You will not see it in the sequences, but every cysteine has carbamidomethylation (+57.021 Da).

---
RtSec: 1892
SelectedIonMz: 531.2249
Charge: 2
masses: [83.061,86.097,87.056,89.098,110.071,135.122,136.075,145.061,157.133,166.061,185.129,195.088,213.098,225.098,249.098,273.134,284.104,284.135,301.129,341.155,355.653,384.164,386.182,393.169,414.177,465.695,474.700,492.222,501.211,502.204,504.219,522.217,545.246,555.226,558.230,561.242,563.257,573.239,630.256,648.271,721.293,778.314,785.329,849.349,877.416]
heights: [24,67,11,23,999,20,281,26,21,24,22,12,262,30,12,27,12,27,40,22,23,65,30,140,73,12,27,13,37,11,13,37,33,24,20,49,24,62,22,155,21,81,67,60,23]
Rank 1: (ac)-AYHSGYGAHG
Assignment confidence: 0.99
Alternatives: nothing close
Molecular formula: C47H60N14O15
Theoretical neutral mass: 1060.4363 Da
Precursor error: -1.0 ppm
Intensity explained: 85%
Cleavages seen: 8 of 9
From protein: Protein YIF1A (YIF1A, O95070)
Position in protein: 2-11
Labelled peaks: 110.071 -> imm H, 136.075 -> imm Y, 145.061 -> internal SG, 195.088 -> y2-18, 213.098 -> y2, 225.098 -> internal HS, 273.134 -> internal YH-28, 284.135 -> y3, 301.129 -> internal YH, 341.155 -> y4, 384.164 -> y8-18^2, 386.182 -> a3, 393.169 -> y8^2, 414.177 -> b3, 465.695 -> y9-18^2, 474.700 -> y9^2, 501.211 -> b4, 504.219 -> y5, 522.217 -> p-18^2, 558.230 -> b5, 561.242 -> y6, 630.256 -> y7-18, 648.271 -> y7, 721.293 -> b6, 778.314 -> b7, 785.329 -> y8, 849.349 -> b8

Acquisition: The sample was sourced from Homo sapiens. Fragmentation was done with HCD.